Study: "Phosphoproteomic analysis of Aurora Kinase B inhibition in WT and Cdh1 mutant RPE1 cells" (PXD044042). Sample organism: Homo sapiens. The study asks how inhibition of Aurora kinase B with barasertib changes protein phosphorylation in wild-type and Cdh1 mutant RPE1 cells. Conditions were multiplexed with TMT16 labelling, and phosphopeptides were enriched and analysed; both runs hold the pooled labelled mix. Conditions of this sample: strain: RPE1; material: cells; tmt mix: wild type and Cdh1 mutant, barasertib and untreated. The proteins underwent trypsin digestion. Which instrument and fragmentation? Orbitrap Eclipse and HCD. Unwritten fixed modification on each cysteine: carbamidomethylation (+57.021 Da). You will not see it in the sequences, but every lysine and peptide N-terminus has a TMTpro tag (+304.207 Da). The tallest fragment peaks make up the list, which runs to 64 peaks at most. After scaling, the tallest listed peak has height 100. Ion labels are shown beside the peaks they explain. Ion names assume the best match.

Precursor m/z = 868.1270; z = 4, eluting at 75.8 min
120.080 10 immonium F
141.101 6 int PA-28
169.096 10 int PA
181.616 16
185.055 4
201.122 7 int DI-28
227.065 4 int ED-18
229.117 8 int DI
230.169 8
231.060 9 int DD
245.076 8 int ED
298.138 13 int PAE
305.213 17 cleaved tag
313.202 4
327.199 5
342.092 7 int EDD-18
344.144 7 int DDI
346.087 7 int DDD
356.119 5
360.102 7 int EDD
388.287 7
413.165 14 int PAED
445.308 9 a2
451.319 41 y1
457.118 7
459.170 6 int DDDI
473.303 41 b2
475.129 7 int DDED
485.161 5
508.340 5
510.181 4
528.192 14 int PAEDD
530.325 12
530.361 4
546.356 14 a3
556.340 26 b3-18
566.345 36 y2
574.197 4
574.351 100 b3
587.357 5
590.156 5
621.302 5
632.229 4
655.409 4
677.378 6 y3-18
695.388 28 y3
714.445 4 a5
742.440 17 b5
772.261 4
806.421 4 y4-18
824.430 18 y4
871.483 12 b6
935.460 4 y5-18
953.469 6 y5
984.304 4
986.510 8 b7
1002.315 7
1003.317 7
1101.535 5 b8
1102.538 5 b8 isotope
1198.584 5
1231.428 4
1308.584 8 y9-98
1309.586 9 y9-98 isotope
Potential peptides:
1. PATPAEDDEDDDIDLFGS[Phospho]DNEEEDK | firm
Chemical formula: C129[13C]14H216N29[15N]4O64P
Matched intensity: 80%
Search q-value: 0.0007
From protein: Elongation factor 1-delta (EEF1D, P29692)
Species: Homo sapiens
Measured neutral mass: 3468.479 Da